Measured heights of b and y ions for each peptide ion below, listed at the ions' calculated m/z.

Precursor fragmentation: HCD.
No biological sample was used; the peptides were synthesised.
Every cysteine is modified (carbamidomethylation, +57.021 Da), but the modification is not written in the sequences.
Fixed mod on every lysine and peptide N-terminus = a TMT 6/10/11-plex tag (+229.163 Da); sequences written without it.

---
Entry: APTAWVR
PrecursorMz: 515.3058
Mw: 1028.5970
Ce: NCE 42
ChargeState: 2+
mz: [175.119, 274.187, 301.207, 365.206, 398.260, 460.267, 499.308, 531.304, 570.345, 632.352, 729.404, 756.424]
ab: [999, 80, 649, 10, 30, 70, 220, 70, 889, 50, 490, 300]
ion: ["y1", "y2", "b1", "y6^2", "b2", "y3", "b3", "y4", "b4", "y5", "y6", "b5"]

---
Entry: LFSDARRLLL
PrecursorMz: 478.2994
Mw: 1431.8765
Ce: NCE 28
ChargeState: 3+
mz: [132.102, 343.254, 371.258, 472.288, 692.382]
ab: [10, 10, 999, 10, 320]
ion: ["y1", "b1", "y6^2", "y8^2", "b4"]

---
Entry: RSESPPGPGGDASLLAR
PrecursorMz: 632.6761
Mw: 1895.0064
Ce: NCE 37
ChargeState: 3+
mz: [175.119, 193.639, 237.155, 246.156, 301.677, 345.193, 359.240, 386.271, 393.719, 442.245, 470.756, 472.324, 473.303, 478.762, 507.272, 519.282, 547.793, 555.799, 559.356, 576.304, 602.346, 604.325, 630.393, 633.817, 647.841, 669.336, 689.378, 712.362, 712.852, 745.420, 769.394, 786.431, 802.442, 825.936, 859.463, 861.455, 883.484, 940.505, 956.516, 1013.537, 1094.579, 1110.590, 1207.643, 1294.675, 1424.697]
ab: [679, 80, 80, 140, 589, 669, 110, 80, 999, 739, 919, 110, 40, 759, 60, 150, 230, 260, 210, 120, 190, 939, 919, 889, 10, 210, 320, 20, 509, 120, 270, 20, 230, 120, 549, 110, 20, 300, 410, 559, 10, 509, 70, 40, 20]
ion: ["y1", "b1^2", "b2^2", "y2", "b3^2", "b4^2", "y3", "b1", "b5^2", "b6^2", "b7^2", "y4", "b2", "y10^2", "y11^2", "b8^2", "b9^2", "y12^2", "y5", "b10^2", "b3", "y13^2", "y6", "b11^2", "y14^2", "b12^2", "b4", "y15^2", "b13^2", "y7", "b14^2", "b5", "y8", "b15^2", "y9", "b16^2", "b6", "b7", "y10", "y11", "b9", "y12", "y13", "y14", "b13"]

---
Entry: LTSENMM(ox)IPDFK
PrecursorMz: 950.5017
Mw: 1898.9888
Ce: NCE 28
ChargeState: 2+
mz: [343.254, 376.276, 444.302, 523.344, 531.334, 638.371, 660.377, 735.424, 774.419, 848.508, 905.460, 995.543, 1052.495, 1126.584, 1165.579, 1240.627, 1377.659]
ab: [290, 210, 160, 999, 60, 20, 150, 759, 100, 90, 110, 30, 80, 10, 110, 20, 70]
ion: ["b1", "y1", "b2", "y2", "b3", "y3", "b4", "y4", "b5", "y5", "b6", "y6", "b7", "y7", "b8", "y8", "b10"]

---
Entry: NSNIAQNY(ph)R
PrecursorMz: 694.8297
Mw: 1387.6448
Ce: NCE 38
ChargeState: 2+
mz: [175.119, 344.213, 418.149, 431.245, 532.192, 545.288, 658.372, 660.250, 729.409, 731.287, 844.371, 857.468, 958.414, 971.511, 1045.446]
ab: [739, 659, 150, 360, 190, 999, 909, 40, 769, 609, 240, 430, 150, 220, 420]
ion: ["y1", "b1", "y2", "b2", "y3", "b3", "b4", "y4", "b5", "y5", "y6", "b6", "y7", "b7", "y8"]